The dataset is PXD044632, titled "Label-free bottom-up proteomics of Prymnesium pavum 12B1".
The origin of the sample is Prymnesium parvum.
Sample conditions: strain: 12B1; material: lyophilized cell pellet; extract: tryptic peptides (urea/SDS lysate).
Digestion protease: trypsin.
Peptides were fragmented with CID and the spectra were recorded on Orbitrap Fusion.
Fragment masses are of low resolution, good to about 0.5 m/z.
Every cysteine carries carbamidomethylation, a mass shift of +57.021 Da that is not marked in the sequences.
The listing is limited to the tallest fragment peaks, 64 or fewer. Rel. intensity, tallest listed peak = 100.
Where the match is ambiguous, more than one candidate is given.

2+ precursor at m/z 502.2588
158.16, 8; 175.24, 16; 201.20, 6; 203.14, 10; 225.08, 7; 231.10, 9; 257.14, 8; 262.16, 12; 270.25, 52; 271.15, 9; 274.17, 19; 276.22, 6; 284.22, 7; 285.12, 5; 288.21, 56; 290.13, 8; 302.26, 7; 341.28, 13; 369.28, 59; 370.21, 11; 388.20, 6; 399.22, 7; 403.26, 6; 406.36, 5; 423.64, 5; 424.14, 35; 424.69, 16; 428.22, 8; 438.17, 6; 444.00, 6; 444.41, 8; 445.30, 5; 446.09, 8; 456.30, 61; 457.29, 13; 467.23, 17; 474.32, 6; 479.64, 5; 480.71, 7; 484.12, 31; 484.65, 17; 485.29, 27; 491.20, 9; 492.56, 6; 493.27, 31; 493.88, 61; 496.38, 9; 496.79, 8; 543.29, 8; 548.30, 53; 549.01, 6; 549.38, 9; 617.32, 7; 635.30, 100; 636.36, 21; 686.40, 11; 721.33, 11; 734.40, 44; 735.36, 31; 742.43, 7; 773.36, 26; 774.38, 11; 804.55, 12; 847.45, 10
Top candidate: GVIVSGNDSR (confident, 99%)
Elemental formula: C40H70N14O16
Mass error: -6.3 ppm
Intensity explained: 50%
Bond coverage: 7 of 9
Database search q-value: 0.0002
Protein: Inosine/uridine-preferring nucleoside hydrolase domain-containing protein (AB1Y20_021889, A0AB34JHQ9)
Position in protein: 212-221
Protein's organism: Prymnesium parvum
Order not shown by the fragments: G1-V2, N7-D8
Matched peaks:
175.24,y1
262.16,y2
491.20,y4
548.30,y5
635.30,y6
734.40,y7
847.45,y8
424.14,y8++
270.25,b3
369.28,b4
456.30,b5
742.43,b8
158.16,y1-NH3
617.32,y6-H2O
341.28,a4
493.27,prec-H2O++
370.21,b4 isotope
457.29,b5 isotope
636.36,y6 isotope